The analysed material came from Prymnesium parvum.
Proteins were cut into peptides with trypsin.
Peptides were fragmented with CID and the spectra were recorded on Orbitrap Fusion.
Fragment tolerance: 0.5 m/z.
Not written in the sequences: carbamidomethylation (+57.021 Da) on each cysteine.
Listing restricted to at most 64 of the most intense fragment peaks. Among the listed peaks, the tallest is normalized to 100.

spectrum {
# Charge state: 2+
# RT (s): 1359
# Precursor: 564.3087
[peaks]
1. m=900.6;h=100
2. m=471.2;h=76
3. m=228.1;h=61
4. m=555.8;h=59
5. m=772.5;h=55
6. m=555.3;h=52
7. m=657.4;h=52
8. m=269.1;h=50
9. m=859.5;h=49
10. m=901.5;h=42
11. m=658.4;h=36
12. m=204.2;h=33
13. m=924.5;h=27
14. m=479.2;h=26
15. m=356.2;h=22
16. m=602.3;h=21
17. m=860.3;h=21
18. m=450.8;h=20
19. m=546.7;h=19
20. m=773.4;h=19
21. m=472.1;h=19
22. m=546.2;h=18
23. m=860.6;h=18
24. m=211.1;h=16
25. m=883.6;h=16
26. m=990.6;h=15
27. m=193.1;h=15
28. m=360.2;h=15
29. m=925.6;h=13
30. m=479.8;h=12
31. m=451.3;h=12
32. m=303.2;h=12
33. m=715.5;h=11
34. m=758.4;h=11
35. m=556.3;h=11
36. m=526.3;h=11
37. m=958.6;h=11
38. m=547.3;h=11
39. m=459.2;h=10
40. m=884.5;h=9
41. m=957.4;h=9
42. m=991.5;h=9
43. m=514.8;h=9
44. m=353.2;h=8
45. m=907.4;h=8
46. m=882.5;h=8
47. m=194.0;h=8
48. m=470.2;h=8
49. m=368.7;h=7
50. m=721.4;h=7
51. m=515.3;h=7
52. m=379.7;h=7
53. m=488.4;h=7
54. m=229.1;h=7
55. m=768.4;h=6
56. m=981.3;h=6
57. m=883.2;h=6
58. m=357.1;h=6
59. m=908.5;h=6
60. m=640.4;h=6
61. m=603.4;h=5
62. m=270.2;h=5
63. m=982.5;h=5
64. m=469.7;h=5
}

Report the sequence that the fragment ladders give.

The neutral mass of the precursor (m/z 564.3087, 2+) is 1126.603 Da.

y series | from C-terminus | start H2O + H+ (19.018):
y2 204.2: +185.2 = possibly A + N, or G + K/Q
y3 303.2: +99.0 = V
y4 360.2: +57.0 = G
y5 488.4: +128.2 = K/Q
y6 602.3: +113.9 = N
y7 715.5: +113.2 = L/I
y8 772.5: +57.0 = G
y9 900.6: +128.1 = K/Q
Last y ion to MH+: 227.0 = possibly A + R, or K/Q + V, or L/I + N

b series read N-terminus first; origin at a proton (1.007):
b2 228.1: +227.1 = possibly A + R, or K/Q + V, or L/I + N
b3 356.2: +128.1 = K/Q
b5 526.3: +170.1 = possibly A + V, or G + L/I
b6 640.4: +114.1 = N
b7 768.4: +128.0 = K/Q
b 924.5: +156.1 = possibly R, or G + V
Last b ion to whole peptide (MH+, less water): 185.1 = possibly A + N, or G + K/Q

Combined: (227.1 Da)(K/Q)GLN(K/Q)GV(185.2 Da). These steps give only the mass of each gap. Read L as L or I.

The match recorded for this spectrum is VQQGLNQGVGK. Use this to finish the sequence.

227.1 = VQ (calculated 227.127)
185.2 = GK (calculated 185.116)
Total: 1126.609 Da calculated, 1126.603 Da from the precursor.

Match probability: 0.99
Assignments: y2 = 204.2; b2-NH3 = 211.1; b2 = 228.1; y3 = 303.2; b3 = 356.2; b3 M+1 = 357.1; y4 = 360.2; y9^2+ = 450.8; y5 = 488.4; y10^2+ = 514.8; b5 = 526.3; precursor-H2O^2+ = 555.3; y6 = 602.3; y6 M+1 = 603.4; b6 = 640.4; y7 = 715.5; b7 = 768.4; y8 = 772.5; y8 M+1 = 773.4; y9-H2O = 882.5; y9 = 900.6; y9 M+1 = 901.5; b9-NH3 = 907.4; b9-NH3 M+1 = 908.5; b9 = 924.5; b9 M+1 = 925.6